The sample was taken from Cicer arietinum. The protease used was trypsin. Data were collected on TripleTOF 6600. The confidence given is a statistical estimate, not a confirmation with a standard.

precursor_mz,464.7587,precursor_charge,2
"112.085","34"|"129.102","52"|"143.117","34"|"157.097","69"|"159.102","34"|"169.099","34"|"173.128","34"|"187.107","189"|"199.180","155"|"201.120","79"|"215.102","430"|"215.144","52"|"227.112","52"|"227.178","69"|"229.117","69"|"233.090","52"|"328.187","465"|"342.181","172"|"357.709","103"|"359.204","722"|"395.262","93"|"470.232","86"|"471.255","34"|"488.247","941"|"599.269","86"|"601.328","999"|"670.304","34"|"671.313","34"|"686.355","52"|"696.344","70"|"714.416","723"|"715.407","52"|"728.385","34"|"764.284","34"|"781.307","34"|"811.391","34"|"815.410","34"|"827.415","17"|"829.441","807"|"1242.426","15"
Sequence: VDLIEPSR
Match probability: 99%
Formula: C40H69N11O14
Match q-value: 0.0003
From protein: Acyl-coenzyme A thioesterase 13 (LOC101512855, A0A1S3E7Z4)
Protein positions: 39-46
Neutral mass: 927.503 Da
Order not shown by the fragments: P6-R8
Marked peaks:
359.204,y3
488.247,y4
601.328,y5
714.416,y6
357.709,y6^2+
829.441,y7
215.102,b2
328.187,b3
342.181,y3-17
470.232,y4-18
187.107,a2
229.117,int DL